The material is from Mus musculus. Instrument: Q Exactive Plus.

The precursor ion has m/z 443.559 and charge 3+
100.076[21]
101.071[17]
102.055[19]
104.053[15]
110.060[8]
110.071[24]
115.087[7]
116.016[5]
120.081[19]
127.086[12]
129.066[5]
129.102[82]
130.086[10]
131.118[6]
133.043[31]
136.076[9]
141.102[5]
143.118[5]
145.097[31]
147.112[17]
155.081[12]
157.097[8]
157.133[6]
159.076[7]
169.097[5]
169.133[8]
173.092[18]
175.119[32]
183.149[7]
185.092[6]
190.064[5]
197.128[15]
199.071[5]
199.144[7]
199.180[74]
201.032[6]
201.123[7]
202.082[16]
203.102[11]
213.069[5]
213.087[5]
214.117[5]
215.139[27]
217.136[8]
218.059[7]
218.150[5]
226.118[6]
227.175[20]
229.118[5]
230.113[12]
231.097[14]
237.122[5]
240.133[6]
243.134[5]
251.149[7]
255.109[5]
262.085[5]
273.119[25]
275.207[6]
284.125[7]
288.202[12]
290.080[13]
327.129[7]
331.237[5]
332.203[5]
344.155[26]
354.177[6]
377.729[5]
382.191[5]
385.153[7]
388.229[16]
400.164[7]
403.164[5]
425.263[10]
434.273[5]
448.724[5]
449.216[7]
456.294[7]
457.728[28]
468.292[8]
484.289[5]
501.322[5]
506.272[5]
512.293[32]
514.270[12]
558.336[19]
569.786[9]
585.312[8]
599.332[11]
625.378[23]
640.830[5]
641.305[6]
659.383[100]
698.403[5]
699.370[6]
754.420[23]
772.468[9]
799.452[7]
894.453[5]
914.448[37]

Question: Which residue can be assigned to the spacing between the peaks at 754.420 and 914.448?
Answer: A gap of 160.028 fits cysteine (C) with carbamidomethylation, residue mass 160.031.

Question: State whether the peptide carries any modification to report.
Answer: Yes, namely carbamidomethylation on C5.

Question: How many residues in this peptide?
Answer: Length: 11 residues.

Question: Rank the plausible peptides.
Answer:
1. ATEIC[+57.0215]ELSHLR [0.99]

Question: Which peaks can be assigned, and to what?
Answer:
- E immonium, 102.055
- H immonium, 110.071
- C(cam) immonium, 133.043
- a2, 145.097
- b2-H2O, 155.081
- b2, 173.092
- y1, 175.119
- b3-H2O, 284.125
- y2, 288.202
- internal-EIC[+57.0215]-H2O, 385.153
- internal-EIC[+57.0215], 403.164
- y3, 425.263
- y7-H2O++, 448.724
- y7-NH3++, 449.216
- y7++, 457.728
- y4, 512.293
- y8++, 514.270
- y9-H2O++, 569.786
- y5, 625.378
- y6, 754.420
- y7, 914.448

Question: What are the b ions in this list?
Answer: b2.

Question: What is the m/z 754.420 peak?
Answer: The peak at m/z 754.420 comes from y6, that is, the last 6 residues (ELSHLR), charge 1+.

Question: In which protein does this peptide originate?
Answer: Origin recognition complex subunit 1 (Orc1, Q9Z1N2), residues 708 to 718.